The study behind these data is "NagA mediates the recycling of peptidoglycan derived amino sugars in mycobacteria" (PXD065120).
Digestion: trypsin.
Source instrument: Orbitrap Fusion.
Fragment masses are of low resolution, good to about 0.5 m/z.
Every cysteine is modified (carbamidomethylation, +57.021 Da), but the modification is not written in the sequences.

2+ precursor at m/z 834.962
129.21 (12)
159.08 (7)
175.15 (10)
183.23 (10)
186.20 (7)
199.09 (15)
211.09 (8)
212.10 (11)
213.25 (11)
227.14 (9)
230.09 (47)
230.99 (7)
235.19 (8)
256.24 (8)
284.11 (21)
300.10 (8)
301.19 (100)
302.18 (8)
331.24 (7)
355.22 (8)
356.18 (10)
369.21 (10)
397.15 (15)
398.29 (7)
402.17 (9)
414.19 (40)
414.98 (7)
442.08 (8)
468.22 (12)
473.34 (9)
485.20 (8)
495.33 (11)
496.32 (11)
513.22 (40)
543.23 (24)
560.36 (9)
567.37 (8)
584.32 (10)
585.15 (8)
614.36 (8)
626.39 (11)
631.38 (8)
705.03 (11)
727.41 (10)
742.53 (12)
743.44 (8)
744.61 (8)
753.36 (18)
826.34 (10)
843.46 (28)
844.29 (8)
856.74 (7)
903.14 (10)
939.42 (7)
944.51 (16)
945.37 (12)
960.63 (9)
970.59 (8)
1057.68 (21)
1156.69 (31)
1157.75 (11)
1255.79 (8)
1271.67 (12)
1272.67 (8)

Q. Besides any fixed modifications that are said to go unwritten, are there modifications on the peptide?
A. No, none.

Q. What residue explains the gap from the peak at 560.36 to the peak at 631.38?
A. Observed difference: 71.02. Matching residue: alanine (A). Residue mass: 71.04.

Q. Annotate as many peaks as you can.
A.
331.24: y3 +IAK
402.17: y4 +A
473.34: y5 +A
560.36: y6 +S
631.38: y7 +A
843.46: y9 +PD
944.51: y10 +T
1057.68: y11 +L
1156.69: y12 +V
1255.79: y13 +V
230.09: b2 +DN
301.19: b3 +A
414.19: b4 +L
513.22: b5 +V
543.23: y6-NH3
614.36: y7-NH3
212.10: b2-H2O
284.11: b3-NH3
397.15: b4-NH3
495.33: b5-H2O
496.32: b5-NH3
485.20: a5
584.32: a6
844.29: y9 isotope
945.37: y10 isotope
1157.75: y12 isotope

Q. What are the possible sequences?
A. DNALVVLTPDASAAIAK
Certainty: near certain
Other possibilities: nothing close

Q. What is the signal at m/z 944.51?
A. m/z 944.51 is y10: the last 10 residues (TPDASAAIAK), charge 1+.